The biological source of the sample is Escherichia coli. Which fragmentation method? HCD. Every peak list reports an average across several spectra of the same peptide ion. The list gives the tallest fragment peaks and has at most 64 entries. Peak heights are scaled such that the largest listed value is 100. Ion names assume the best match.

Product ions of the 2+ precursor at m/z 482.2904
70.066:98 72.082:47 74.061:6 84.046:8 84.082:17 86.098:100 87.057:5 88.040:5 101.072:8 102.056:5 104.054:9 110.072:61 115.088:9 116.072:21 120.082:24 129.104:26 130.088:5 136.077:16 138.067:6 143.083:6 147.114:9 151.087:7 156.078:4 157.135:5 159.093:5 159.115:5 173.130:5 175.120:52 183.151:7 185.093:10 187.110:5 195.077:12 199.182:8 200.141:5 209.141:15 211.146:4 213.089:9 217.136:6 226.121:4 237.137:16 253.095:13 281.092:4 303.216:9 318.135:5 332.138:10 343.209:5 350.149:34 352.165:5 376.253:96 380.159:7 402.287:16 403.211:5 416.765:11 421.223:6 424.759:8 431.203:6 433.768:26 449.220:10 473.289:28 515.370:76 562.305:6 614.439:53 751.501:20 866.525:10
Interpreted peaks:
175.120  y1
303.216  y2
402.287  y3
515.370  y4
614.439  y5
751.501  y6
376.253  y6^2+
866.525  y7
433.768  y7^2+
213.089  b2
350.149  b3
449.220  b4
562.305  b5
424.759  y7-H2O^2+
195.077  b2-H2O
332.138  b3-H2O
431.203  b4-H2O
185.093  a2
421.223  a4
473.289  parent-H2O^2+
209.141  HV-CO internal
237.137  HV internal
253.095  DH internal
352.165  DHV internal
70.066  P immonium
72.082  V immonium
84.082  K-NH3 immonium
86.098  L/I immonium
88.040  D immonium
110.072  H immonium
Proposed peptides:
* PDHVLVKR (confidence 99%)
PTMs: none | Intensity explained: 76% | Backbone bonds with an ion: 7 of 7 | Source protein: Chaperone protein HtpG (htpG, P0A6Z3) | Species: Escherichia coli | Order not fixed by the main ion series: none